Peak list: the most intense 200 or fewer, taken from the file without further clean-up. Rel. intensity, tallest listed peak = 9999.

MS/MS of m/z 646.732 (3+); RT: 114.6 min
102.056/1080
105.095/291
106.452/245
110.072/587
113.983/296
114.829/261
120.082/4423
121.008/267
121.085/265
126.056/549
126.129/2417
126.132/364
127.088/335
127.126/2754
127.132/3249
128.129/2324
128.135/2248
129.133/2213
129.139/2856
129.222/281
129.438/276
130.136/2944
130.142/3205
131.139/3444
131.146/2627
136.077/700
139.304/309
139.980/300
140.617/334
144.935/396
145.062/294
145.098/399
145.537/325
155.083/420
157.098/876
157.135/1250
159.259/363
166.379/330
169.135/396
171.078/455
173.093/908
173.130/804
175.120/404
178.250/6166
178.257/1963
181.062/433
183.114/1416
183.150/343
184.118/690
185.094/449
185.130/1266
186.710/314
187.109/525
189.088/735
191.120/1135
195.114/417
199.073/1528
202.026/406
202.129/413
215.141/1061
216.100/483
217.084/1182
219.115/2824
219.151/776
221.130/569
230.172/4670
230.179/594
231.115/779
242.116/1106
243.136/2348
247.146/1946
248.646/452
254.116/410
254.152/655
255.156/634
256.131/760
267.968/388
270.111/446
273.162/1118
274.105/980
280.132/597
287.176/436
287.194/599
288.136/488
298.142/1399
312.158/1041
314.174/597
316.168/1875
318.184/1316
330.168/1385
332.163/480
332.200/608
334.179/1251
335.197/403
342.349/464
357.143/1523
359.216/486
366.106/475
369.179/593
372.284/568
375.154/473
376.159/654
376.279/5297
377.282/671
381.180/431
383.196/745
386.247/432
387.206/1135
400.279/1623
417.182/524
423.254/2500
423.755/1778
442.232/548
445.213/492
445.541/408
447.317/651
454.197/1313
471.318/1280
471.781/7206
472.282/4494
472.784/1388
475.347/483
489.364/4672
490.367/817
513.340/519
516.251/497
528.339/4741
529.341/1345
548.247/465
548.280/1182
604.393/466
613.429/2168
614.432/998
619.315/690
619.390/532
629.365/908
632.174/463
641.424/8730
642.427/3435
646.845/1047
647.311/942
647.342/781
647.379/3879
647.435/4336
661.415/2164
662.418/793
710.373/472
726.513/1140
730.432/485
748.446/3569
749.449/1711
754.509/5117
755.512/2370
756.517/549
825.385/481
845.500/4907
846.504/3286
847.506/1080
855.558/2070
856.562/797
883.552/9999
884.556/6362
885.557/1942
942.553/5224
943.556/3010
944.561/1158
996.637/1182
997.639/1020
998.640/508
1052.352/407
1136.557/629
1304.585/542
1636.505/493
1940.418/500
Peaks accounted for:
883.552	b7
641.424	b5
471.781	y7^2
884.556	b7 isotope
376.279	y1
942.553	y7
754.509	b6
845.500	y6
528.339	b4
489.364	y2
230.172	cleaved tag
472.282	y7^2 isotope
748.446	y5
131.139	tag reporter
642.427	b5 isotope
846.504	y6 isotope
127.132	tag reporter
130.142	tag reporter
943.556	y7 isotope
130.136	tag reporter
129.139	tag reporter
127.126	tag reporter
131.146	tag reporter
423.254	y6^2
126.129	tag reporter
755.512	b6 isotope
243.136	LE internal
128.129	tag reporter
128.135	tag reporter
129.133	tag reporter
613.429	a5
661.415	y4
855.558	a7
885.557	b7 2nd isotope
423.755	y6^2 isotope
749.449	y5 isotope
400.279	b2
357.143	PSGD internal
472.784	y7^2 2nd isotope
529.341	b4 isotope
454.197	PPSGD internal
471.318	b3
185.130	LA internal
157.135	LA-28 internal
996.637	b8
944.561	y7 2nd isotope
726.513	a6
242.116	PSG internal
102.056	immonium E
847.506	y6 2nd isotope
215.141	LE-28 internal
997.639	b8 isotope
614.432	a5 isotope
157.098	PS-28 internal
490.367	y2 isotope
856.562	a7 isotope
662.418	y4 isotope
377.282	y1 isotope
287.194	b1
372.284	a2
756.517	b6 2nd isotope
998.640	b8 2nd isotope
730.432	y5-18
604.393	y3
185.094	PS internal
195.114	PP internal
126.132	tag reporter
145.062	SG internal
Interpretation: (+229.16)-GLAGLLEIPPSGDIK(+229.16)
Estimated probability: 99%
Modifications: a TMT 6/10/11-plex tag on the N-terminus and a TMT 6/10/11-plex tag on K15; Share of listed intensity explained: 65%; Cleavages seen: 14 of 14; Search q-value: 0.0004; Taxon: Desulfitobacterium hafniense; Order not shown by the fragments: none

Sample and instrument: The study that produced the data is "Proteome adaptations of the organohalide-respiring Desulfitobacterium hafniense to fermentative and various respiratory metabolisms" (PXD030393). Sample species: Desulfitobacterium hafniense DCB-2. Recorded for this sample: strain: DCB-2; material: cells; extract: OFF-Gel peptide fraction; fraction: 02. Proteins were subjected to digestion with trypsin. Fragment spectra were generated by HCD and measured on Orbitrap Fusion Lumos.